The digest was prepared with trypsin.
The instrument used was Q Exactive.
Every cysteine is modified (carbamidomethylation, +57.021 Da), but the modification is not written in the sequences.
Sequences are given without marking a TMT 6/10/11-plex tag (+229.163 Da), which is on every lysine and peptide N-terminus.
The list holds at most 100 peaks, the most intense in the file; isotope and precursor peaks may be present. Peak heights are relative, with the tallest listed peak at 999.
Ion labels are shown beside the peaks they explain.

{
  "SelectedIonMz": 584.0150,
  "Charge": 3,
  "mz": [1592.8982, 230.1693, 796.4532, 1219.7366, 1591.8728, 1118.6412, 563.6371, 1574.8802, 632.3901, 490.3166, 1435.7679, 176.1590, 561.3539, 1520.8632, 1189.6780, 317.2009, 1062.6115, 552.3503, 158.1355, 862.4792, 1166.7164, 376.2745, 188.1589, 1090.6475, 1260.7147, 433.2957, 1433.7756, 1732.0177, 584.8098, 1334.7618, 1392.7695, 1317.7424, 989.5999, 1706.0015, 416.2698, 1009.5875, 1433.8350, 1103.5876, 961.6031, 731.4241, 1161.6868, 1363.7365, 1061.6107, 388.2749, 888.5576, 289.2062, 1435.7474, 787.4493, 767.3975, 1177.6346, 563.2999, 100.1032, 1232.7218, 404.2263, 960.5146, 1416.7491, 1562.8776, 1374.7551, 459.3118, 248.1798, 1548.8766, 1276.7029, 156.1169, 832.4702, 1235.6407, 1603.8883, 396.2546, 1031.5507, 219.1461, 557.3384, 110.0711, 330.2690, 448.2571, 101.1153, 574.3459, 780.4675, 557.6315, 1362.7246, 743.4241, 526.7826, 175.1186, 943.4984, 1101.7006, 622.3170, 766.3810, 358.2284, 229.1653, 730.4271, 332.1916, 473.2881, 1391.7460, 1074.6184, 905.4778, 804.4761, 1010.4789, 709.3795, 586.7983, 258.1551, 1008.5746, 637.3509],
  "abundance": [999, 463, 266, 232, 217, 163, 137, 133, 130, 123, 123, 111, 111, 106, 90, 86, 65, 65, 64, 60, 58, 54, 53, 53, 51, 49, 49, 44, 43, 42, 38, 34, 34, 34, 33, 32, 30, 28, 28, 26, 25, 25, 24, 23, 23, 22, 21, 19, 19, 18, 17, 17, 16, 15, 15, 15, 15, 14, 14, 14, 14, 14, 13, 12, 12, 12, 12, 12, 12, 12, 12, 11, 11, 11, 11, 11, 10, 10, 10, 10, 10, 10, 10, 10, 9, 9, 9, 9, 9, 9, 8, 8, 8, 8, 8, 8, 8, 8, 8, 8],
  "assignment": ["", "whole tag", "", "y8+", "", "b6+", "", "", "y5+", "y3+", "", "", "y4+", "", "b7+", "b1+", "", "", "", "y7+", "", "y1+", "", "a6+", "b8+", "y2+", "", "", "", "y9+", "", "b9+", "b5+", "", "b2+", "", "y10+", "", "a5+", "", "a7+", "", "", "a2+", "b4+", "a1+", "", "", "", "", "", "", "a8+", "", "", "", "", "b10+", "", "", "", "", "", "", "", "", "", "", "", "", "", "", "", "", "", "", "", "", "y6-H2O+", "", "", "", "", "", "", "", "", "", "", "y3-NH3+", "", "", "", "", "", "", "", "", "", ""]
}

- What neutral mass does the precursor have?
  First m/z − 1.00728, then × 3: 1749.023 Da.

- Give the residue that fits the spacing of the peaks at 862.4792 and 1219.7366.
  The interval measures 357.2574 and matches lysine (K) with a TMT 6/10/11-plex tag, residue mass 357.2579.

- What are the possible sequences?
  SVDKTEAAGGK
Chance of being right: 99%